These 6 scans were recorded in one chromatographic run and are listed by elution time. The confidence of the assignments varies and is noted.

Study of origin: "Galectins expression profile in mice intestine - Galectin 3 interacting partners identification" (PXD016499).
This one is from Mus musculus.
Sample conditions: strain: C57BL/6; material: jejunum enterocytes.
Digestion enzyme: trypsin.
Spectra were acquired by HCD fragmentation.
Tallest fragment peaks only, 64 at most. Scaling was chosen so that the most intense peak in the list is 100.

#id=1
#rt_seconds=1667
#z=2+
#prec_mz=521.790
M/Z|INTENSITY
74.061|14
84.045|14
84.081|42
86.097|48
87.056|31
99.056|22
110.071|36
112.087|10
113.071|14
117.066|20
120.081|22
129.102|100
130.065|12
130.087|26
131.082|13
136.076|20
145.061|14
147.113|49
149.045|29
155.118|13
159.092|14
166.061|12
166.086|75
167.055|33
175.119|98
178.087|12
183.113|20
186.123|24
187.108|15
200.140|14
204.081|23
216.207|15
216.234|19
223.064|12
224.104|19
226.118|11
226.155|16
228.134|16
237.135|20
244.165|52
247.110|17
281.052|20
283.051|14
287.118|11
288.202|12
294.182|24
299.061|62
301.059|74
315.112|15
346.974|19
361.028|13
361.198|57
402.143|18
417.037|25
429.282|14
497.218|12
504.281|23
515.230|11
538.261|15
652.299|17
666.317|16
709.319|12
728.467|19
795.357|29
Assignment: [Delta:H(2)C(2)]-C[Carbamidomethyl]QSLVGKPK (good, 85%)
Explained intensity: 28%
Source protein: Caspase-6 (Casp6, O08738)
Peak identities: y1 at 147.113 | y2 at 244.165 | y4 at 429.282 | y7 at 728.467 | b2 at 315.112 | b3 at 402.143 | b4 at 515.230 | y1-H2O at 129.102 | y1-NH3 at 130.087 | y2-H2O at 226.155 | b4-H2O at 497.218 | a2 at 287.118 | imm Q-NH3 at 84.045 | imm K-NH3 at 84.081 | imm L/I at 86.097

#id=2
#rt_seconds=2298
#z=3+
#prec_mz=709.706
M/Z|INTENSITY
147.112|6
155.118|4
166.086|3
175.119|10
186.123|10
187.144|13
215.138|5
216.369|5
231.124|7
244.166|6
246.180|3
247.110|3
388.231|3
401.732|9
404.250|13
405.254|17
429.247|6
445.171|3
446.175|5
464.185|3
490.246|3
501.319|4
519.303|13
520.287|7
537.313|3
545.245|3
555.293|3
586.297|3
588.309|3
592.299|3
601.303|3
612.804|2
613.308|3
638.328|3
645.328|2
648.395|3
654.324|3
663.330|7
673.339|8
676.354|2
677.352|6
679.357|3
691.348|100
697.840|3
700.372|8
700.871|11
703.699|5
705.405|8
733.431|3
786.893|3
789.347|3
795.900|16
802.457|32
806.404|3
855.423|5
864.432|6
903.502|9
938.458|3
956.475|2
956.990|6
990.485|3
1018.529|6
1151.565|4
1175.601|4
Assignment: unidentified

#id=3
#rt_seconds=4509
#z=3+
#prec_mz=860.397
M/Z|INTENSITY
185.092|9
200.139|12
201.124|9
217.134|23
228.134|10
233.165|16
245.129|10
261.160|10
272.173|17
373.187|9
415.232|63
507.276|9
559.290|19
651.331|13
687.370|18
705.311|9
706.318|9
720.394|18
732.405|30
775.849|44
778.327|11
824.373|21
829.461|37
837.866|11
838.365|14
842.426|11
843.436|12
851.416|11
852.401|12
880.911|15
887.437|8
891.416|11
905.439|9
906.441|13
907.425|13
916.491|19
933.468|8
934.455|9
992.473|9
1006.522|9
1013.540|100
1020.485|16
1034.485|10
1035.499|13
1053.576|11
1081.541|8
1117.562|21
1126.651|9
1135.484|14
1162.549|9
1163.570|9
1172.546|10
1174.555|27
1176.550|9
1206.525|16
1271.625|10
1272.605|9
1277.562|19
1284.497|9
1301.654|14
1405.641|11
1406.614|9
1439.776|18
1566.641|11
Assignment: GIFC[Carbamidomethyl]HYLEDAAQ[Deamidated]C[Carbamidomethyl]PSPPSYIPR (good, 85%); GIFC[Carbamidomethyl]HYLEDAAQC[Carbamidomethyl]PSPPSYIPR as its M+1 isotope (speculative, 15%)
Explained intensity: 36%
Source protein: UDP-glucuronosyltransferase 1A7 (Ugt1a7, Q6ZQM8)
Peak identities, taking the likeliest candidate: y2 at 272.173 | y6 at 732.405 | y7 at 829.461 | y7 2+ at 415.232 | y8 at 916.491 | y9 at 1013.540 | y9 2+ at 507.276 | b6 at 778.327 | b7 at 891.416 | b9 at 1135.484 | b10 at 1206.525 | b11 at 1277.562 | b12 at 1406.614 | b13 at 1566.641

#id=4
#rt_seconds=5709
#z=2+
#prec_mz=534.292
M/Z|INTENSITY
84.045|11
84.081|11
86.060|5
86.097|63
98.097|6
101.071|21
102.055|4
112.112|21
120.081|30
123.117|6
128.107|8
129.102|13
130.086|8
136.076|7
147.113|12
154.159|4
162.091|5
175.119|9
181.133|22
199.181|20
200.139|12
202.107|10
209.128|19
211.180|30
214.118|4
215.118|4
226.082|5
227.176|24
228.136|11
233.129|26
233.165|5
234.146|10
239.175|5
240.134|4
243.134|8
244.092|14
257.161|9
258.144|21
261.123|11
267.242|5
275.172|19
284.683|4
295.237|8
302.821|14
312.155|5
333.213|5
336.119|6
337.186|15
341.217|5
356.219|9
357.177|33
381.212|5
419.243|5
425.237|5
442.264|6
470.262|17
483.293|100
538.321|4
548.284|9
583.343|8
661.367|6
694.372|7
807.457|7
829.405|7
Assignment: [Delta:H(2)C(2)]-VLDGYLFSK (tentative, 50%)
Peak identities: y1 at 147.113 | y2 at 234.146 | y3 at 381.212 | y7 at 829.405 | b2 at 239.175 | y1-H2O at 129.102 | y1-NH3 at 130.086 | a1 at 98.097 | a2 at 211.180 | int(DGY) at 336.119 | imm K-NH3 at 84.081 | imm L/I at 86.097 | imm F at 120.081 | imm Y at 136.076

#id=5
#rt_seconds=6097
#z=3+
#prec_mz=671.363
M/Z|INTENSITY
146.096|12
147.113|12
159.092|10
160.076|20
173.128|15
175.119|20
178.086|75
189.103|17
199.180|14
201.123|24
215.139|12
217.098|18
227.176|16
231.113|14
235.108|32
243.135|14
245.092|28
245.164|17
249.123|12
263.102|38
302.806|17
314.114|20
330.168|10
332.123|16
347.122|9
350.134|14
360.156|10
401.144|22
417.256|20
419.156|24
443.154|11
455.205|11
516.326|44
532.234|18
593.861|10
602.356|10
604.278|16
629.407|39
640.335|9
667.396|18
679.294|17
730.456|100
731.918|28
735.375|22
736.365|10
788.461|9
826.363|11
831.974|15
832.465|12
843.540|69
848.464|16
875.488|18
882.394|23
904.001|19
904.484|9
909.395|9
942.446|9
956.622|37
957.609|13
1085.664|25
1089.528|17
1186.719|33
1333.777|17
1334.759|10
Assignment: [Acetyl]-YGSSLEFTELLTLVNRK (good, 85%)
Explained intensity: 69%
Source protein: Caspase-6 (Casp6, O08738)
Peak identities: y1 at 147.113 | y3 at 417.256 | y4 at 516.326 | y5 at 629.407 | y6 at 730.456 | y7 at 843.540 | y8 at 956.622 | y9 at 1085.664 | y10 at 1186.719 | y10 2+ at 593.861 | y11 at 1333.777 | y11 2+ at 667.396 | y12 2+ at 731.918 | y13 2+ at 788.461 | y14 2+ at 831.974 | y15 2+ at 875.488 | y16 2+ at 904.001 | b2 at 263.102 | b3 at 350.134 | b6 at 679.294 | b7 at 826.363 | b2-H2O at 245.092 | b3-H2O at 332.123 | b4-H2O at 419.156 | b8-H2O at 909.395 | a1 at 178.086 | a2 at 235.108 | int(SL-CO) at 173.128 | int(LL-CO) at 199.180 | int(SL) at 201.123 | int(LT) at 215.139 | int(LL) at 227.176 | int(FT-H2O) at 231.113 | int(LE) at 243.135 | int(FT) at 249.123 | int(SLE) at 330.168

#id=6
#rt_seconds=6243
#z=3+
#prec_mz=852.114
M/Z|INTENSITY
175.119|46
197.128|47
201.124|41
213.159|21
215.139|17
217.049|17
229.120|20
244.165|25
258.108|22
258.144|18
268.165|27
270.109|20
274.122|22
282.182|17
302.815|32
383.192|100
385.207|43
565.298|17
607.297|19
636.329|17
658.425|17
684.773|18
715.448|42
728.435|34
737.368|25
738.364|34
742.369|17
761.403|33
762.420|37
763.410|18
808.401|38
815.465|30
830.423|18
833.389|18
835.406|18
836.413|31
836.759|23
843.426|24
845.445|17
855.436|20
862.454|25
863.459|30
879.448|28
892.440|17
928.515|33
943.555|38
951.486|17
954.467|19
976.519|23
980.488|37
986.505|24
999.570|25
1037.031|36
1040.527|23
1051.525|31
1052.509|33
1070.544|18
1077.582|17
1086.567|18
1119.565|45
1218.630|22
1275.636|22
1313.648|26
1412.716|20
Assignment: [Delta:H(2)C(2)]-LGADVTAVEFLGHVGGIGIDMEISK (speculative, 35%)
Peak identities: y7 at 835.406 | y8 at 892.440 | y11 at 1119.565 | y12 at 1218.630 | y14 at 1412.716 | y15 2+ at 763.410 | y19 2+ at 986.505 | y20 2+ at 1037.031 | y21 2+ at 1086.567 | b2 at 197.128 | b3 at 268.165 | b4 at 383.192 | b6-H2O at 565.298 | b7-H2O at 636.329